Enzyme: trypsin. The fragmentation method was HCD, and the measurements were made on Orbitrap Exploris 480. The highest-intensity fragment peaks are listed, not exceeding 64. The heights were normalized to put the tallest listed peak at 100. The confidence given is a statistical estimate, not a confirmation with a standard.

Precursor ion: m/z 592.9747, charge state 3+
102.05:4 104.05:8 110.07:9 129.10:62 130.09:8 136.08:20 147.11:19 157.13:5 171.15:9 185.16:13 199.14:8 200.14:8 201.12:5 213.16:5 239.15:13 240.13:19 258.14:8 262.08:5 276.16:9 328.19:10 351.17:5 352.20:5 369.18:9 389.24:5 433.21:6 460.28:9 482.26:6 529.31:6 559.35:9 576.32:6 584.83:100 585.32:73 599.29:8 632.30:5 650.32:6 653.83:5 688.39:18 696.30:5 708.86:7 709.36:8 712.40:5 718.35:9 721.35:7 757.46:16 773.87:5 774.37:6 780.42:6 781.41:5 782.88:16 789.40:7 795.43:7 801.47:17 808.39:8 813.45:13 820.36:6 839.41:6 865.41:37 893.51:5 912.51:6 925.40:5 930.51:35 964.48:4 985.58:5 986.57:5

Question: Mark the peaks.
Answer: {"imm. E": 102.05, "imm. M": 104.05, "y(1)-H2O": 129.10, "y(1)-NH3": 130.09, "y(1)": 147.11, "b(2)": 200.14, "y(8)^2": 433.21, "y(5)": 650.32, "b(7)": 712.40, "y(6)": 721.35, "y(15)^2": 789.40, "b(8)-H2O": 795.43, "y(7)": 808.39, "b(8)": 813.45, "y(8)": 865.41, "b(9)": 912.51, "y(9)": 964.48}

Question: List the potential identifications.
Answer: AKLLNGDTVGSAEDMKK
Est. probability: 0.99
Further peaks fit a co-eluting peptide: QKEIEVAIEK, charge 2, m/z 593.84; its peaks: y(2) 276.16, y(3) 389.24, y(4) 460.28, y(5) 559.35, y(6) 688.39, y(7) 801.47, y(8) 930.51